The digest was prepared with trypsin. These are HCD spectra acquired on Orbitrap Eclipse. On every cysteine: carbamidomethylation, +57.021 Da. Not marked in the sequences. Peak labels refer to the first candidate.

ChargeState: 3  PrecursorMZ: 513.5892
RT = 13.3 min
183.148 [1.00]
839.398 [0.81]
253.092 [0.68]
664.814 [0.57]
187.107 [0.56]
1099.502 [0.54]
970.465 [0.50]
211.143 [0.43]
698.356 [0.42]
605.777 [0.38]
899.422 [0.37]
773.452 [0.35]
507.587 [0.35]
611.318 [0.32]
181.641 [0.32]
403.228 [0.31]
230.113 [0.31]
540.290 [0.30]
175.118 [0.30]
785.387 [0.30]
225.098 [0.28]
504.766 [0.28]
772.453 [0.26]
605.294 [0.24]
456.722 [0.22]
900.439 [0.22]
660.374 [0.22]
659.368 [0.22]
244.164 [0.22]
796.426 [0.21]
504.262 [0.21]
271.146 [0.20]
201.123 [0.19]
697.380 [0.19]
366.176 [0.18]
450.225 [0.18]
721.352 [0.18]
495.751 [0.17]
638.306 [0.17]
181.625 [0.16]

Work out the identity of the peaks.
y1 (175.12); y3 (403.23); y4 (540.29); y5 (611.32); y6 (698.36); y7 (785.39); y8 (899.42); y8++ (450.23); y9 (970.47); y10 (1099.50); y12++ (664.81); y13++ (721.35); b2 (211.14); y11-NH3++ (605.78); a2 (183.15); prec-H2O+++ (507.59); int. TQ (230.11); int. HID (366.18)

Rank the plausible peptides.
PLTQEANSSAHIDR, probability 99%

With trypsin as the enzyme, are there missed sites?
No site was missed.